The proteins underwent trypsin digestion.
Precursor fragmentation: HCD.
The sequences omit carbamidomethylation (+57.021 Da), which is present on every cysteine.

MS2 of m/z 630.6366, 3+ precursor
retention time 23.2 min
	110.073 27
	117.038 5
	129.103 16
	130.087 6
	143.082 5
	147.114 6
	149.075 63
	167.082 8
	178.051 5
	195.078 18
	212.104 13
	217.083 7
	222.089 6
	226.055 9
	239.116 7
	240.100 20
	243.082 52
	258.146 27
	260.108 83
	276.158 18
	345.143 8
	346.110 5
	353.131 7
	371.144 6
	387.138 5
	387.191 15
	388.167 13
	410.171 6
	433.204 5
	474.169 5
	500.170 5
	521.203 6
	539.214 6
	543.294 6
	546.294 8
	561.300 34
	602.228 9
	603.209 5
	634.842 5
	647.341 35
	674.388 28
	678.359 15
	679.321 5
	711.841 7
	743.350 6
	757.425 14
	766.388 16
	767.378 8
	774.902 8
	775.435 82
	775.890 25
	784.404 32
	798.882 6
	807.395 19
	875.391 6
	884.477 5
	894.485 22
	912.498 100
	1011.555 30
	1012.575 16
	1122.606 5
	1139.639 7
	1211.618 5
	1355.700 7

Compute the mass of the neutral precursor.
Taking the proton mass 1.00728 off the m/z and then multiplying by 3 gives 1888.888 Da.

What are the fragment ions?
y(1) 147.114
y(2) 276.158
y(4) 561.300
y(5) 674.388
y(6) 775.435
y(7) 912.498
y(8) 1011.555
y(9) 1139.639
y(10) 2+ 634.842
y(11) 1355.700
y(11) 2+ 678.359
b(2) 260.108
b(3) 388.167
b(12) 2+ 743.350
y(1)-H2O 129.103
y(1)-NH3 130.087
y(2)-H2O 258.146
y(3)-H2O 387.191
y(4)-H2O 543.294
y(6)-H2O 757.425
y(7)-H2O 894.485
y(9)-NH3 1122.606
y(13)-NH3 2+ 807.395
b(2)-NH3 243.082
b(3)-NH3 371.144
b(13)-H2O 2+ 798.882
internal SE 217.083
internal HT 239.116
internal SEQ 345.143
imm. H 110.073

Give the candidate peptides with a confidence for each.
MQQM[Oxidation]SEQVHTLREEK, probability 99%

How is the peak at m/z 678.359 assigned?
m/z 678.359 corresponds to y(11) 2+, i.e. the last 11 residues (SEQVHTLREEK), charge 2+.

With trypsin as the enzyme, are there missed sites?
1; cleavage was missed after R12.